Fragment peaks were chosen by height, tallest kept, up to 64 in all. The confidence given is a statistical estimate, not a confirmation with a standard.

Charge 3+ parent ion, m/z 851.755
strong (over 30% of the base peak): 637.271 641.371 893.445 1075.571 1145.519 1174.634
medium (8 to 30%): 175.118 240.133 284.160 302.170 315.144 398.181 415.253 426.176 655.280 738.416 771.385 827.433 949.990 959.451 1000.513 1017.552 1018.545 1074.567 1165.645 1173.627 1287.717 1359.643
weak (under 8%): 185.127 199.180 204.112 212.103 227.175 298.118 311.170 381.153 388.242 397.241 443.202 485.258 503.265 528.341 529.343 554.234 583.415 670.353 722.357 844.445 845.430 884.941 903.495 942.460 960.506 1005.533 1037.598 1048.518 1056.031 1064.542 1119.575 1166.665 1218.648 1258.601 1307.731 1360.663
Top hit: [-17.0265]-QQWQTLPFSDRQIDADPQLQR 98%
Calculated monoisotopic mass: 2552.2408 Da
Bond coverage: 10 of 20
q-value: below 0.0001
Protein: Acyl-homoserine lactone acylase PvdQ (pvdQ, Q9I194)
Residues: 737-757
Species: Pseudomonas aeruginosa
Labelled peaks:
175.12: y1
212.10: a2
315.14: internal-QW
398.18: a3
426.18: b3
443.20: internal-QWQ
554.23: b4
637.27: b5-H2O
641.37: y5
655.28: b5
670.35: y11++
771.39: y13++
827.43: y7
884.94: y15-NH3++
893.45: y15++
942.46: y8
949.99: y16++
1000.51: y17++
1056.03: y18-NH3++
1064.54: y18++
Probably co-isolated: LIPAAAGAYQYPLLIK/2 at m/z 851.50, with b2 227.18, y5 583.42, y8 1037.60, b11 1119.58, y12 1307.73

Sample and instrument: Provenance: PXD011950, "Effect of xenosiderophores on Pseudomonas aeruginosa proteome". The specimen is from Pseudomonas aeruginosa PAO1. Sample conditions: strain: PAO1; material: cell lysate; medium: iron-starvation medium. The digestion used trypsin. Spectra from Q Exactive.